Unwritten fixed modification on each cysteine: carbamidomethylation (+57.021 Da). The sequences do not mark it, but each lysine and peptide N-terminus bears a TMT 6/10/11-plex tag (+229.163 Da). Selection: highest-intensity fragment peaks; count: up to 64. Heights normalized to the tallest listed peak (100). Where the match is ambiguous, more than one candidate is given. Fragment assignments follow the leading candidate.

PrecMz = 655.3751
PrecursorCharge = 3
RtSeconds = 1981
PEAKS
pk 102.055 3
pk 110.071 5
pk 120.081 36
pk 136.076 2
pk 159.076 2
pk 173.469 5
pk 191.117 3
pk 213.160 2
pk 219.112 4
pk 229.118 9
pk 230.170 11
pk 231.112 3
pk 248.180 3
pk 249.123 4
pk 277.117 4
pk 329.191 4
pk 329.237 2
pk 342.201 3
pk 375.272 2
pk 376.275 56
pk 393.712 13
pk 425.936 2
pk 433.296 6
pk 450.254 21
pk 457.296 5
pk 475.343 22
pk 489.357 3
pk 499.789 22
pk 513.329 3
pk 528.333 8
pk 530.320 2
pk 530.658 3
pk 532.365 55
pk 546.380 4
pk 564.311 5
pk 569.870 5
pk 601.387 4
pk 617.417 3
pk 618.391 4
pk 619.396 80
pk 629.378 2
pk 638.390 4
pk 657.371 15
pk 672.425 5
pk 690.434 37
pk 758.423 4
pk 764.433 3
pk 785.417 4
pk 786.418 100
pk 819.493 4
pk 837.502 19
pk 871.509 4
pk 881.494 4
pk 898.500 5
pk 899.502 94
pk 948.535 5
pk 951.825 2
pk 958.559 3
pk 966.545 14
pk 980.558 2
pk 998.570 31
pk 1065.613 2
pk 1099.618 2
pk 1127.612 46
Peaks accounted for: {"y1": 376.275, "y2": 475.343, "y3": 532.365, "y4": 619.396, "y5": 690.434, "y6": 837.502, "y7": 966.545, "y8": 1065.613, "b1": 329.237, "b2": 457.296, "b3": 528.333, "b4": 657.371, "b5": 786.418, "b6": 899.502, "b7": 998.570, "b8": 1127.612, "y4-18": 601.387, "y5-18": 672.425, "y6-18": 819.493, "y7-18": 948.535, "b6-18": 881.494, "b7-18": 980.558, "a4": 629.378, "a5": 758.423, "a6": 871.509, "a8": 1099.618, "internal AS": 159.076, "internal FA-28": 191.117, "internal LV": 213.160, "internal FA": 219.112, "internal VE": 229.118, "internal EF-28": 249.123, "internal EF": 277.117, "internal ELV": 342.201, "immonium E": 102.055, "immonium F": 120.081, "tag ion": 230.170}
Interpretation: VQAEELVEFASGVK, 0.99
Modifications: only the fixed ones
Precursor error: +0.1 ppm
Share of listed intensity explained: 84%
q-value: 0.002
From protein: ATP synthase subunit alpha (CTHT_0073120, G0SHR7)
Location: 88-101
Protein's organism: Chaetomium thermophilum
Termini: one end was not made by the enzyme

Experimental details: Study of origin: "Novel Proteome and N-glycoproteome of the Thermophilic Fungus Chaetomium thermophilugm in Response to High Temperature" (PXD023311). The sample was taken from Thermochaetoides thermophila. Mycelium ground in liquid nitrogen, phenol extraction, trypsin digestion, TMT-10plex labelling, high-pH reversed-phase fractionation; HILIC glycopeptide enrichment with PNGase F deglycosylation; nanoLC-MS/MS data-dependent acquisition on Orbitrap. Recorded for this sample: strain: CGMCC 3.17990; material: mycelium; medium: CCM medium; time: 3 days growth; temperature: 30, 50 and 55 °C mixed in one TMT set; fraction: 18. Proteins were digested with trypsin. The fragmentation method was HCD, and the measurements were made on Q Exactive Plus.